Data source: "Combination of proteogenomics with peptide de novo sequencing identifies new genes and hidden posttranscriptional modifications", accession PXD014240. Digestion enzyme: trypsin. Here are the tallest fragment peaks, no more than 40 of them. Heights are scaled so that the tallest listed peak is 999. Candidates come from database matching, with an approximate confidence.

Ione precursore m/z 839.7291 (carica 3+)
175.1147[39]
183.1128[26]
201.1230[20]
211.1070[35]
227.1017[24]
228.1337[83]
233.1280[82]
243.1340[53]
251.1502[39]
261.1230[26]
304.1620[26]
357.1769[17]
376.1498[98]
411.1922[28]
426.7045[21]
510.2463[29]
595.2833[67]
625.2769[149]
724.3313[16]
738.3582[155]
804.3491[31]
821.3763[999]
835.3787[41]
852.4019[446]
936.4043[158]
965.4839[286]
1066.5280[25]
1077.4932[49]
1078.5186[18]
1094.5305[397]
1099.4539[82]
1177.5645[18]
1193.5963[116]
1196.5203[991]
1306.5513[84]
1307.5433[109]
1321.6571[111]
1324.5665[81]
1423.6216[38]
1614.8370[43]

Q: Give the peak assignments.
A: y2 (304.1620); y4 (595.2833); y5 (724.3313); y6 (821.3763); y6++ (411.1922); y7 (936.4043); y9 (1196.5203); y10 (1324.5665); b2 (251.1502); b4 (510.2463); b5 (625.2769); b6 (738.3582); b7 (852.4019); b7++ (426.7045); b8 (965.4839); b9 (1094.5305); b10 (1193.5963); b11 (1321.6571); y6-NH3 (804.3491); y10-NH3 (1307.5433); b7-NH3 (835.3787); b9-NH3 (1077.4932); a9 (1066.5280); internal PE (227.1017); internal LN (228.1337); internal PY-CO (233.1280); internal LE (243.1340); internal PY (261.1230); internal QDL (357.1769); internal PYD (376.1498)

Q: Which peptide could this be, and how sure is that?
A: HLMQDLNLEVQPYDPEYQER
Estimated confidence: 99%
Not ruled out: nothing close

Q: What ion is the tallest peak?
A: It is y6 at m/z 821.3763: the last 6 residues (PEYQER), charge 1+.

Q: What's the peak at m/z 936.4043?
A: m/z 936.4043, ion y7, the last 7 residues (DPEYQER), charge 1+.